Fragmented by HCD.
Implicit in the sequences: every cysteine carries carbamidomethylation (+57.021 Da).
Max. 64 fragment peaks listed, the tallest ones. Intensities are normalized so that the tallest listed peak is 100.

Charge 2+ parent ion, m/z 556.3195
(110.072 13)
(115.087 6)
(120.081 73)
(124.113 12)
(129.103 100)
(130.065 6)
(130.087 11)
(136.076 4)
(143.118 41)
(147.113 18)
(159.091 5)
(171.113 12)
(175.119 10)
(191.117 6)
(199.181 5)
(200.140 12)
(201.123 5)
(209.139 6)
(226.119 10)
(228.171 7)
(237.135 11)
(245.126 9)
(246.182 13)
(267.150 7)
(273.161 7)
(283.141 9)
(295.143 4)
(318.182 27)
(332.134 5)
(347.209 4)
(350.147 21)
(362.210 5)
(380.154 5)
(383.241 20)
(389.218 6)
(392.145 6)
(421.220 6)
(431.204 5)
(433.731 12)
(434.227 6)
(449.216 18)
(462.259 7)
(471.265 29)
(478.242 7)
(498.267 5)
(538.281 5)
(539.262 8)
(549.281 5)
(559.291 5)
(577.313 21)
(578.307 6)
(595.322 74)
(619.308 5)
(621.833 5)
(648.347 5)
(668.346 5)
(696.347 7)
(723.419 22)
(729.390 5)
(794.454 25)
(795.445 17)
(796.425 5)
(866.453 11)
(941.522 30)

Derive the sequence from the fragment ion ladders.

In neutral form, the 2+ precursor at m/z 556.3195 has a mass of 1110.624 Da.

y ladder (C-terminus first), start = water + proton (19.018):
y1 147.113: +128.095 = K
y2 246.182: +99.069 = V
y3 383.241: +137.059 = H
y4 498.267: +115.026 = D
y5 595.322: +97.055 = P
y6 723.419: +128.097 = K
y7 794.454: +71.035 = A
y8 941.522: +147.068 = F
MH+ minus the last y ion: 170.11 = a gap consistent with A + V, or G + L/I

From a start of one proton (1.007), the b ions read from the N-terminal end:
b2 171.113: +170.106 = a gap consistent with A + V, or G + L/I
b3 318.182: +147.069 = F
b4 389.218: +71.036 = A
b(n) 729.390: +340.172 = a gap of unknown composition
b(n) 866.453: +137.063 = H
From the end of the b ladder to the whole peptide (MH+, less water): 227.17 = a gap consistent with K + V

Together the steps give (170.106 Da)FAKPDHVK, with each open stretch written as its mass.

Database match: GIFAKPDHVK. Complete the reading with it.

GI weighs 170.106, for the gap of 170.106.
Total: 1110.619 Da calculated, 1110.624 Da from the precursor.

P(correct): 99%
Labelled peaks:
y(1)-H2O: 129.103
y(5): 595.322
imm. F: 120.081
a(2): 143.118
y(8): 941.522
y(8)++: 471.265
b(3): 318.182
y(7): 794.454
y(6): 723.419
int. PDH: 350.147
y(5)-H2O: 577.313
y(3): 383.241
y(1): 147.113
int. PDHV: 449.216
y(2): 246.182
imm. H: 110.072
b(8)++: 433.731
b(2): 171.113
int. AK: 200.140
b(8): 866.453
y(1)-NH3: 130.087
int. HV: 237.135
int. KPDH: 478.242
y(2)-H2O: 228.171
y(8)-H2O++: 462.259
b(4): 389.218
int. HV-CO: 209.139
b(7): 729.390
y(6)++: 362.210
y(4): 498.267
int. FAK: 347.209